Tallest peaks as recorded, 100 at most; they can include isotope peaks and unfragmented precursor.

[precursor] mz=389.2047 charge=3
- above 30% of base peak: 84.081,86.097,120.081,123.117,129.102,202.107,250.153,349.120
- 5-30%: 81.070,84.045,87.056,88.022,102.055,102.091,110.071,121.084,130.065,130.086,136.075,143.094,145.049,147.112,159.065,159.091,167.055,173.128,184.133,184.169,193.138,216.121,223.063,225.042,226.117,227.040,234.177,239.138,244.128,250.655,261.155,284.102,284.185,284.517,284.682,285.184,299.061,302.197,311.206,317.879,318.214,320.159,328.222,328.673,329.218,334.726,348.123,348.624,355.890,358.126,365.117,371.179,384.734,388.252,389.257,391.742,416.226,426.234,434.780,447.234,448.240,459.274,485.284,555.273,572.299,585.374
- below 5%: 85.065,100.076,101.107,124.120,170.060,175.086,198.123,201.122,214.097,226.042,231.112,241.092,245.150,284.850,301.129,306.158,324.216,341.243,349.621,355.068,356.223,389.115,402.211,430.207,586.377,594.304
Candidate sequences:
* KSINEFWNK (confidence 0.99)
Modifications: none
Chemical formula: C54H80N14O15
Intensity explained: 35%
Backbone bonds with an ion: 5 of 8
Protein's organism: Homo sapiens
Observed mass: 1164.592 Da
Residues whose order the peaks leave open: K1-I3, N4-E5
Peak identities:
84.045 Imm-E-H2O
84.081 Imm-K-NH3
86.097 Imm-L/I
87.056 Imm-N
101.107 a1
102.055 Imm-E
120.081 Imm-F
121.084 Imm-F isotope
129.102 y1-H2O
130.086 y1-NH3
147.112 y1
159.091 Imm-W
198.123 b2-H2O
244.128 y2-NH3
261.155 y2
311.206 b3-H2O
329.218 b3
426.234 b4-NH3
430.207 y3-NH3
447.234 y3
448.240 y3 isotope
555.273 b5-NH3
572.299 b5
594.304 y4

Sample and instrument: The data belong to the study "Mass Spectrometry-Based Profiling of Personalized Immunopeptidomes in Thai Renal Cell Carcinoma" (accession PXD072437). This sample is of Homo sapiens origin. The sample: material: kidney tumour tissue; clinical group: renal cell carcinoma; extract: HLA class I immunopeptides (W6/32 immunoprecipitation); fraction: 3. No digest: the peptides were measured without adding a protease. Source instrument: Q Exactive HF.